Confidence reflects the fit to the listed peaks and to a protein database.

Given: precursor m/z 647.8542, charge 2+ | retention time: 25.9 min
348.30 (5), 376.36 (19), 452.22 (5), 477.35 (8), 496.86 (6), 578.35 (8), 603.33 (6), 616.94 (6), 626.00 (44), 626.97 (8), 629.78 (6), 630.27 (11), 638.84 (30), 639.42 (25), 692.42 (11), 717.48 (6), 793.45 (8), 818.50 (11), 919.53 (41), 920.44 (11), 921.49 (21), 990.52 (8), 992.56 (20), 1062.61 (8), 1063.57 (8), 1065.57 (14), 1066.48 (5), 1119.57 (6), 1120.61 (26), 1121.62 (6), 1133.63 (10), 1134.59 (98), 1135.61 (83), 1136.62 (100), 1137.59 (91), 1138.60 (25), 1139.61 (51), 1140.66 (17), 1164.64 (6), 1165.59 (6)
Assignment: [TMTpro]-ATTNTQAQR - near certain
Modifications: a TMTpro tag on the N-terminus | Error: -1.8 ppm | Bonds covered: 8 of 8 | Neutral mass: 1293.694 Da | Order not shown by the fragments: none
Peak assignments:
- 348.30: a1
- 376.36: b1
- 477.35: b2
- 578.35: b3
- 603.33: y5
- 638.84: parent-H2O^2
- 692.42: b4
- 717.48: y6
- 793.45: b5
- 818.50: y7
- 919.53: y8
- 920.44: y8 isotope
- 921.49: b6
- 992.56: b7
- 1120.61: b8
- 1121.62: b8 isotope

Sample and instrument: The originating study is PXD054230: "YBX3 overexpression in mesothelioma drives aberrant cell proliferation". The sample was obtained from Homo sapiens. Conditions of this sample: material: cultured cells; extract: OOPS interface (RNA-bound proteins); mixed conditions: mesothelioma patient-derived cell lines 7T, 8T, 13T and healthy primary control cells. The peptides come from proteins digested with trypsin. Spectra from Orbitrap Fusion Lumos, fragmentation method CID. Fragment m/z values are accurate only to about 0.5.